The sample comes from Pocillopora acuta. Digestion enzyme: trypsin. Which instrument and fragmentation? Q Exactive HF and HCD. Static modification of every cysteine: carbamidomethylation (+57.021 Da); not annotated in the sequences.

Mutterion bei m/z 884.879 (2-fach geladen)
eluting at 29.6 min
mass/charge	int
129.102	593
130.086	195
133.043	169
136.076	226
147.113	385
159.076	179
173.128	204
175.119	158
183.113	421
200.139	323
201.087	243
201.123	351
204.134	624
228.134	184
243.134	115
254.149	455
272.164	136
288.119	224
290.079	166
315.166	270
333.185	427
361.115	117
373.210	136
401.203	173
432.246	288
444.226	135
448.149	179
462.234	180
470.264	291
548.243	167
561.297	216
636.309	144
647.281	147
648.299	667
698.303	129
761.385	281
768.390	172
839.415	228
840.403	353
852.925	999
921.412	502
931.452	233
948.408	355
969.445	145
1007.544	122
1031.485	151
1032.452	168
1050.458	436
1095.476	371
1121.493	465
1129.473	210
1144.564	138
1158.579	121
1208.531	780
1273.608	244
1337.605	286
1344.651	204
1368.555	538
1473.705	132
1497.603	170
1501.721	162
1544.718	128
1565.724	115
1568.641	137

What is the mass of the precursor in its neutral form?
Multiplying (m/z − 1.00728) by 2 gives a neutral mass of 1767.743 Da.

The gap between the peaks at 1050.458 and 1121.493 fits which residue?
Peak-to-peak difference 71.035; matches alanine (A), residue mass 71.037.

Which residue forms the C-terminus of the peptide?
K (lysine).

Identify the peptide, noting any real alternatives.
ISAECSAECLGEEWK
ID confidence: 99%

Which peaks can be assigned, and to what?
* 1208.531 = y10
* 648.299 = y5
* 129.102 = y1-H2O
* 1368.555 = y11
* 921.412 = y7
* 1121.493 = y9
* 254.149 = b3-H2O
* 1050.458 = y8
* 183.113 = b2-H2O
* 147.113 = y1
* 201.123 = b2
* 761.385 = y6
* 288.119 = SAE internal
* 173.128 = a2
* 130.086 = y1-NH3
* 462.234 = y3
* 448.149 = SAEC internal
* 401.203 = b4
* 1497.603 = y12
* 133.043 = imm. C(cam)
* 1032.452 = y8-H2O
* 1568.641 = y13
* 272.164 = b3
* 373.210 = a4
* 444.226 = y3-H2O
* 361.115 = AEC internal
Another precursor seems to contribute: M(ox)REVDDSVFIEVEGK, charge 2, m/z 884.92; its peaks: y2 204.134, y4 432.246, b5 647.281, b8 948.408, y9 1007.544, b9 1095.476, b11 1337.605, b13 1565.724